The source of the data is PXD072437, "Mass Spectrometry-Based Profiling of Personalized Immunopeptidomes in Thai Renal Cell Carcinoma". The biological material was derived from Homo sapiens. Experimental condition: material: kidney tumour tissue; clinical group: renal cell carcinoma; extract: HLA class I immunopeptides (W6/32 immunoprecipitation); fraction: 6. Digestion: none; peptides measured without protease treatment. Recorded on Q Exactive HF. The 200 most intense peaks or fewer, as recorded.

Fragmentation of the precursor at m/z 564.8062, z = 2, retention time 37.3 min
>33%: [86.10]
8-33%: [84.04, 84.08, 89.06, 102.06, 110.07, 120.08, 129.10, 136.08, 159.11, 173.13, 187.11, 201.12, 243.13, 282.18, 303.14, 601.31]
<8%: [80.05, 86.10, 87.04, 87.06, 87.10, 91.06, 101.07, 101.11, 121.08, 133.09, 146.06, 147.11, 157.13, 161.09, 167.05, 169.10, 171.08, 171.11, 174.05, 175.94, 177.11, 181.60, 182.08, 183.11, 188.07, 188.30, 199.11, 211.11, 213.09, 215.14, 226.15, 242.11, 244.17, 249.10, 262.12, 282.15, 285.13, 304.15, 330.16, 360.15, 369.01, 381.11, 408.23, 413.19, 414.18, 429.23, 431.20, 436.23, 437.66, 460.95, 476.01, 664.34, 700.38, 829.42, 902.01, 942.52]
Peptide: VSLEVGLQHF - near certain
Modified residues: none
Molecular formula: C52H81N13O15
Precursor error: +0.3 ppm
Explained intensity: 67%
Cleavages seen: 6 of 9
Taxon: Homo sapiens
Order not fixed by the main ion series: V1-S2, G6-L7, H9-F10
Ions assigned: 84.04 is immonium E-H2O, 86.10 is immonium L/I, 101.07 is immonium Q, 102.06 is immonium E, 110.07 is immonium H, 120.08 is immonium F, 121.08 is immonium F 13C, 159.11 is a(2), 169.10 is b(2)-H2O, 171.11 is int(GL), 173.13 is int(SL-CO), 183.11 is int(SL-H2O), 187.11 is b(2), 201.12 is int(SL), 215.14 is int(LE-CO), 243.13 is int(LE), 282.18 is b(3)-H2O, 285.13 is y(2)-H2O, 303.14 is y(2), 304.15 is y(2) 13C, 330.16 is int(SLE), 413.19 is y(3)-H2O, 414.18 is y(3)-NH3, 429.23 is b(4), 431.20 is y(3), 436.23 is int(GLQH), 601.31 is y(5), 700.38 is y(6), 829.42 is y(7), 942.52 is y(8)